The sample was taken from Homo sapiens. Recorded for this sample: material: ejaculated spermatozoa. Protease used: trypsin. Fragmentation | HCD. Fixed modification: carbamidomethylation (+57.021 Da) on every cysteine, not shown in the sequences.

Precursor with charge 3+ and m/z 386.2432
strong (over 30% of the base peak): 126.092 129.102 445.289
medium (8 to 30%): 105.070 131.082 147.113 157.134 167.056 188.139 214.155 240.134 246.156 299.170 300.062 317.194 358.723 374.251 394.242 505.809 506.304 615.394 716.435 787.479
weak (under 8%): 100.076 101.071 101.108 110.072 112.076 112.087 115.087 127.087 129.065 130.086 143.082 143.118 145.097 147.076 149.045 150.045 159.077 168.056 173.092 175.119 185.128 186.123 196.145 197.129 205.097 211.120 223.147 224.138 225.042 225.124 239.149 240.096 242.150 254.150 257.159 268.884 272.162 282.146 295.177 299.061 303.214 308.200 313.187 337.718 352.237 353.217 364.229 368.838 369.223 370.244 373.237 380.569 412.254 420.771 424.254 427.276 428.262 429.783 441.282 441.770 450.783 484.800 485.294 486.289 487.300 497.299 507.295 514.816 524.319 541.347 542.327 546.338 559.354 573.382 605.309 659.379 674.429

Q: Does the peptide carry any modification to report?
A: Yes. What should be reported: acetylation on K6.

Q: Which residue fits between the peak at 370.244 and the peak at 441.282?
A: The distance between the peaks is 71.038, which fits the residue mass of alanine (A), 71.037.

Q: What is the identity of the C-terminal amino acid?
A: Lysine, written K.

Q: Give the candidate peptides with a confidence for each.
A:
- KQLATK[Acetyl]AARK (0.99)

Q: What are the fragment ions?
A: imm Q 101.071; a1 101.108; imm R-NH3 112.087; imm K(ac)-NH3 126.092; y1-H2O 129.102; y1-NH3 130.086; imm K(ac) 143.118; y1 147.113; y4++ 223.147; b2-H2O 239.149; b2-NH3 240.134; b2 257.159; y2 303.214; y5++ 308.200; internal QLA 313.187; b3-H2O 352.237; b3-NH3 353.217; y6++ 358.723; b3 370.244; y3 374.251; precursor-NH3+++ 380.569; y7++ 394.242; b4-NH3 424.254; y4-H2O 427.276; y4-NH3 428.262; b4 441.282; y4 445.289; y8++ 450.783; b9-NH3++ 497.299; b9++ 505.809; y9-NH3++ 506.304; y9++ 514.816; b5-H2O 524.319; b5 542.327; y5 615.394; y6 716.435; y7 787.479

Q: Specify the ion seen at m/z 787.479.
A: m/z 787.479 is due to y7, that is, the last 7 residues (ATKAARK), charge 1+.